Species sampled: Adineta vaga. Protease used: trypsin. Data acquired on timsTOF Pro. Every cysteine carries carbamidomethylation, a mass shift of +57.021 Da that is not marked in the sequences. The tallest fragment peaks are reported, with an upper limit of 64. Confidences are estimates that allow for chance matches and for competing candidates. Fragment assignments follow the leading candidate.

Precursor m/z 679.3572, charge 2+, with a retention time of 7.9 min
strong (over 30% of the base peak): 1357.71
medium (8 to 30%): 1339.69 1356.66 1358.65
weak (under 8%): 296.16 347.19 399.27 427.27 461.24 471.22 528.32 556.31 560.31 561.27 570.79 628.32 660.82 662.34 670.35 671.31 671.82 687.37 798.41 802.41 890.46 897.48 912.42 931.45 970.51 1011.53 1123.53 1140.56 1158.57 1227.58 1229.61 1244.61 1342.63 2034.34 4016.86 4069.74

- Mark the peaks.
  y3 +EAK: 347.19
y4 +N: 461.24
y5 +V: 560.31
y7 +NQ: 802.41
y8 +E: 931.45
y10 +NI: 1158.57
y11 +A: 1229.61
b4: 427.27
b5 +E: 556.31
b6 +N: 670.35
b7 +Q: 798.41
b8 +V: 897.48
b9 +N: 1011.53
b10 +E: 1140.56
b10++: 570.79
b10-NH3: 1123.53
a4: 399.27
prec: 1357.71

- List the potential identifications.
  KANIENQVNEAK (99%)